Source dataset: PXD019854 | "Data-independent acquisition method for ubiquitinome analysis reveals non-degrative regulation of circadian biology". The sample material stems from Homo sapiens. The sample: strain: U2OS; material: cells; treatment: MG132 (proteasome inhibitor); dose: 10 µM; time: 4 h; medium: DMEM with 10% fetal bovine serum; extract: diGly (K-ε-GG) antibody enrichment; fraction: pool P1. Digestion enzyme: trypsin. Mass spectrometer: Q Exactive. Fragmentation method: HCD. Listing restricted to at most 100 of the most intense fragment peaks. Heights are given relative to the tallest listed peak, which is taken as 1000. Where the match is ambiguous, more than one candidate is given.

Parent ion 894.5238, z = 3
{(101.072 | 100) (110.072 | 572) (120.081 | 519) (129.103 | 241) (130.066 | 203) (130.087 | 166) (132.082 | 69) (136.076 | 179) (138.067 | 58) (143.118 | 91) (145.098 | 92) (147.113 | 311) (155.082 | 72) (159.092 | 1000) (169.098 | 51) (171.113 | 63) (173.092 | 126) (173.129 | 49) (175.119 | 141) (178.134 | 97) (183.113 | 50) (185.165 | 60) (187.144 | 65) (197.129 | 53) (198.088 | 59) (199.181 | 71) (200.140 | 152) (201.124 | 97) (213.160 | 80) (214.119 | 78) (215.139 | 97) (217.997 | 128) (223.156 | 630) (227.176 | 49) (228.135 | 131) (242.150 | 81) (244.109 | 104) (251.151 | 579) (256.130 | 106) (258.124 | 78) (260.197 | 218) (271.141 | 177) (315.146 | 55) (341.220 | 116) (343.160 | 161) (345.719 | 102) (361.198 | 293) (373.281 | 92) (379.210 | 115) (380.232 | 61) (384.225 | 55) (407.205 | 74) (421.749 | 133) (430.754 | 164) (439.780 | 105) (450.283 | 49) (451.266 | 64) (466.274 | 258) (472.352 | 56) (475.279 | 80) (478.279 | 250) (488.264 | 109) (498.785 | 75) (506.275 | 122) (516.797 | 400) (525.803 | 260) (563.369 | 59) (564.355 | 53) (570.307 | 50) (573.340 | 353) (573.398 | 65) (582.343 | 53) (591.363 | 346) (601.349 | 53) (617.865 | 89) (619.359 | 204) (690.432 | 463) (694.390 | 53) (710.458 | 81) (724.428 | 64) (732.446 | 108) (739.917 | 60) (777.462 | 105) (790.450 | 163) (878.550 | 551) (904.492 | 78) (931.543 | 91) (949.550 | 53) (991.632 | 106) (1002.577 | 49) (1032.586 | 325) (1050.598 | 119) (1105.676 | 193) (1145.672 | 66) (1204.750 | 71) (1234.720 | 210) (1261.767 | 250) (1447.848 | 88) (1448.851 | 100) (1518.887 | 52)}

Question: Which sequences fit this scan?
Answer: HIQVLVSTATLAWGVNLPAHTVIIK
Confidence: high, 99%

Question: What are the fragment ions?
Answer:
101.072	imm Q
110.072	imm H
129.103	y1-H2O+
130.087	y1-NH3+
145.098	int. TA-CO
147.113	y1+
155.082	int. TA-H2O
159.092	imm W
169.098	int. PA
173.092	int. TA
173.129	int. TV-CO
183.113	int. TV-H2O
185.165	int. VL-CO
187.144	y3++
197.129	int. TL-H2O
199.181	int. II-CO
200.140	int. QV-CO
201.124	int. TV
213.160	int. VL
214.119	int. VN
215.139	int. TL
223.156	a2+
227.176	int. II
228.135	int. QV
242.150	int. IQ
244.109	int. WG
251.151	b2+
258.124	int. AW
260.197	y2+
271.141	int. GVN
315.146	int. AWG
341.220	int. IQV
345.719	b6++
361.198	b3-H2O+
373.281	y3+
379.210	b3+
380.232	b7-H2O++
384.225	int. GVNL
407.205	int. PAHT
430.754	b8-H2O++
439.780	y8++
450.283	a4+
451.266	int. HTVI
466.274	b9-H2O++
472.352	y4+
475.279	b9++
478.279	b4+
506.275	int. PAHTV
516.797	b10-H2O++
525.803	b10++
563.369	a5+
573.398	y5+
582.343	b11++
591.363	b5+
617.865	b12++
619.359	int. PAHTVI
690.432	b6+
710.458	y6+
724.428	y13++
777.462	b7+
878.550	y8+
931.543	b9-H2O+
949.550	b9+
991.632	y9+
1032.586	b10-H2O+
1050.598	b10+
1105.676	y10+
1145.672	b11-H2O+
1204.750	y11+
1234.720	b12+
1261.767	y12+
1447.848	y13+
1448.851	y13+ isotope
1518.887	y14+